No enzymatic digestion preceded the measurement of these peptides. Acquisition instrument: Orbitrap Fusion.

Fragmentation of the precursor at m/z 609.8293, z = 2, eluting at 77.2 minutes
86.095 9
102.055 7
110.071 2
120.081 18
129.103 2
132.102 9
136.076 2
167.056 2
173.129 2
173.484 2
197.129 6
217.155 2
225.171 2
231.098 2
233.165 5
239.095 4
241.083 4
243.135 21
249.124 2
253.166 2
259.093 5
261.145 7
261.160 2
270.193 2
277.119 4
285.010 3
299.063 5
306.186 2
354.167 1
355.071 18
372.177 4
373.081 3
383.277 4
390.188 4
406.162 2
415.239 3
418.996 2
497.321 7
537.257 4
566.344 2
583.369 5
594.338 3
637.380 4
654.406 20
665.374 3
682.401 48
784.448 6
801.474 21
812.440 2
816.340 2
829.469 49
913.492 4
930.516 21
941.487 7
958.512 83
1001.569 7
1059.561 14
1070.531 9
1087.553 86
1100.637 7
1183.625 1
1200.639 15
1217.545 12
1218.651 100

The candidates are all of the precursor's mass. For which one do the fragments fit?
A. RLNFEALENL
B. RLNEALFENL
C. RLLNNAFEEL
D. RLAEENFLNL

Choose C, RLLNNAFEEL.

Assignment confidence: confident
Peak labels: {"immonium L/I": 86.10, "immonium E": 102.06, "immonium F": 120.08, "y1": 132.10, "int. EE-28": 231.10, "int. EE-18": 241.08, "y2-18": 243.14, "int. FE-28": 249.12, "b2-17": 253.17, "int. EE": 259.09, "y2": 261.15, "b2": 270.19, "int. FE": 277.12, "b5(2+)": 306.19, "y3-18": 372.18, "b3": 383.28, "y3": 390.19, "int. FEE": 406.16, "b7(2+)": 415.24, "b4": 497.32, "y4": 537.26, "b5-17": 594.34, "a6": 654.41, "b6-17": 665.37, "b6": 682.40, "a7": 801.47, "b7-17": 812.44, "b7": 829.47, "a8": 930.52, "b8-17": 941.49, "b8": 958.51, "a9": 1059.56, "b9-17": 1070.53, "b9": 1087.55, "precursor": 1218.65}